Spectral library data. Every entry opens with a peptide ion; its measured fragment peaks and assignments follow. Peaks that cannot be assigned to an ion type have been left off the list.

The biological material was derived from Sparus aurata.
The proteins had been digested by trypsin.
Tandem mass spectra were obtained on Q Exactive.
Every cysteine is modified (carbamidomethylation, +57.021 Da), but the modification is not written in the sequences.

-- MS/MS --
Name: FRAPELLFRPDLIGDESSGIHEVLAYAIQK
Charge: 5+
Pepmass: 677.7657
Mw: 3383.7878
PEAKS
    m/z: 235.106 height: 0.06 ion: int(AY)
    m/z: 245.075 height: 0.04 ion: int(DE)
    m/z: 257.159 height: 0.07 ion: y2-18
    m/z: 258.144 height: 0.12 ion: y2-17
    m/z: 275.170 height: 0.10 ion: y2
    m/z: 287.148 height: 0.04 ion: b2-17
    m/z: 388.253 height: 0.05 ion: y3
    m/z: 459.290 height: 0.06 ion: y4
    m/z: 586.322 height: 0.06 ion: y10^2
    m/z: 601.305 height: 0.12 ion: b5
    m/z: 622.353 height: 0.07 ion: y5
    m/z: 671.864 height: 1.00 ion: b11^2
    m/z: 693.389 height: 0.09 ion: y6
    m/z: 714.389 height: 0.09 ion: b6
    m/z: 728.405 height: 0.78 ion: b12^2
    m/z: 758.407 height: 0.15 ion: y14^2
    m/z: 758.909 height: 0.16 ion: y14^2 M+1
    m/z: 784.947 height: 0.21 ion: b13^2
    m/z: 806.475 height: 0.07 ion: y7
    m/z: 813.458 height: 0.11 ion: b14^2
    m/z: 822.928 height: 0.07 ion: y15^2
    m/z: 823.430 height: 0.07 ion: y15^2 M+1
    m/z: 870.971 height: 0.22 ion: b15^2
    m/z: 905.543 height: 0.06 ion: y8
    m/z: 908.953 height: 0.21 ion: y17^2
    m/z: 956.496 height: 0.06 ion: y18-18^2
    m/z: 1034.586 height: 0.06 ion: y9
    m/z: 1171.641 height: 0.08 ion: y10
Certainty: very high

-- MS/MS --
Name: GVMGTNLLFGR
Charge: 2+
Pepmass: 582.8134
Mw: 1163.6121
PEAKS
    m/z: 86.097 height: 1.00 ion: L/I immonium
    m/z: 87.055 height: 0.07 ion: N immonium
    m/z: 104.053 height: 0.82 ion: M immonium
    m/z: 120.080 height: 0.36 ion: F immonium
    m/z: 129.102 height: 0.88 ion: a2
    m/z: 157.096 height: 0.23 ion: b2
    m/z: 158.092 height: 0.04 ion: y1-17
    m/z: 159.076 height: 0.04 ion: int(GT)
    m/z: 175.118 height: 0.16 ion: y1
    m/z: 189.068 height: 0.07 ion: int(MG)
    m/z: 198.086 height: 0.04 ion: int(TN-18)
    m/z: 200.138 height: 0.03 ion: int(NL-28)
    m/z: 216.097 height: 0.05 ion: int(TN)
    m/z: 228.133 height: 0.04 ion: int(NL)
    m/z: 232.139 height: 0.15 ion: y2
    m/z: 290.115 height: 0.03 ion: int(MGT)
    m/z: 311.170 height: 0.03 ion: int(TNL-18)
    m/z: 329.180 height: 0.04 ion: int(TNL)
    m/z: 341.216 height: 0.04 ion: int(NLL)
    m/z: 379.207 height: 0.27 ion: y3
    m/z: 386.201 height: 0.04 ion: int(GTNL)
    m/z: 430.240 height: 0.05 ion: y8-18^2
    m/z: 492.291 height: 0.31 ion: y4
    m/z: 495.761 height: 0.03 ion: y9-18^2
    m/z: 605.374 height: 0.15 ion: y5
    m/z: 719.417 height: 0.21 ion: y6
    m/z: 820.463 height: 0.14 ion: y7
    m/z: 859.473 height: 0.09 ion: y8-18
    m/z: 877.484 height: 0.60 ion: y8
    m/z: 990.512 height: 0.05 ion: b10
    m/z: 1008.524 height: 0.32 ion: y9
Certainty: very high

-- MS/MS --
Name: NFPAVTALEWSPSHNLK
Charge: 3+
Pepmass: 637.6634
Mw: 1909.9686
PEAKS
    m/z: 147.112 height: 0.44 ion: y1
    m/z: 159.091 height: 0.40 ion: W immonium
    m/z: 234.122 height: 1.00 ion: a2
    m/z: 262.117 height: 0.14 ion: b2
    m/z: 268.164 height: 0.24 ion: int(PAV)
    m/z: 440.249 height: 0.17 ion: int(PAVTA)
    m/z: 695.379 height: 0.45 ion: y6
    m/z: 782.412 height: 0.28 ion: y7
    m/z: 968.489 height: 0.29 ion: y8
    m/z: 1097.533 height: 0.23 ion: y9
    m/z: 1210.614 height: 0.17 ion: y10
    m/z: 1382.703 height: 0.13 ion: y12
Certainty: very high